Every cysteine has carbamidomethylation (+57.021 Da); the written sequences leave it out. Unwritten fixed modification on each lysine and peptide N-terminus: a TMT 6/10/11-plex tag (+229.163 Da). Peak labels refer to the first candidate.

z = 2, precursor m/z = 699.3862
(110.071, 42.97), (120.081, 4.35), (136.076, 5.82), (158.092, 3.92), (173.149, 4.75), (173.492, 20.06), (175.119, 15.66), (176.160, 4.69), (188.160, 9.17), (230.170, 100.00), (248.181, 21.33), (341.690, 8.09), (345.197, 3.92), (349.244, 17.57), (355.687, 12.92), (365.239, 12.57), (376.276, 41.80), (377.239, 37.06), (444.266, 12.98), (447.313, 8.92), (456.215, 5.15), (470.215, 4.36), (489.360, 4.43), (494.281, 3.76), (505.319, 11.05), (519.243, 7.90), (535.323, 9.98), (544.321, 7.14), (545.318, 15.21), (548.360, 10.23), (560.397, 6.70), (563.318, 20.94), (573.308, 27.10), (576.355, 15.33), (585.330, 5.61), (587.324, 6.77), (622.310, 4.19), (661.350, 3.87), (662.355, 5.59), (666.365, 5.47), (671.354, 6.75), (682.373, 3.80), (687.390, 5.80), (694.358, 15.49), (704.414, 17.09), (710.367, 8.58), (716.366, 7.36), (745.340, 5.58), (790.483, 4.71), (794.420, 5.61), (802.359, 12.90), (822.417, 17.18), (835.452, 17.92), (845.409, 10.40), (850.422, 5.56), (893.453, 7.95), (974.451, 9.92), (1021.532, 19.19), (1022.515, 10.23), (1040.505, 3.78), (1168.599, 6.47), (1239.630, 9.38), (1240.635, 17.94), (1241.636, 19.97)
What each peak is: 230.170 = tag ion, 376.276 = y_1, 377.239 = b_1, 563.318 = b_2, 1021.532 = y_6, 835.452 = y_5, 349.244 = a_1, 822.417 = b_4, 704.414 = y_4, 694.358 = b_3, 576.355 = y_3, 505.319 = y_2, 535.323 = a_2, 893.453 = b_5, 687.390 = y_4-NH3, 794.420 = a_4, 666.365 = a_3, 120.081 = F immonium
Best match: FWMQAEK - 99%
Calculated monoisotopic mass: 1396.7579 Da; Measured neutral mass: 1396.758 Da
Likely interfering peptide: LEDEEEM[+15.9949]NAELTAK, charge 3, m/z 699.35; its peaks: 447.313 = y_2, 548.360 = y_3, 587.324 = b_3, 716.366 = b_4, 790.483 = y_5, 845.409 = b_5, 974.451 = b_6

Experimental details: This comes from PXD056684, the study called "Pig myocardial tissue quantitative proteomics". The sample comes from Sus scrofa domesticus. Sample conditions: strain: Large White; material: myocardial tissue. The protein sample was treated with trypsin for digestion. The fragmentation method was HCD, and the measurements were made on Orbitrap Fusion.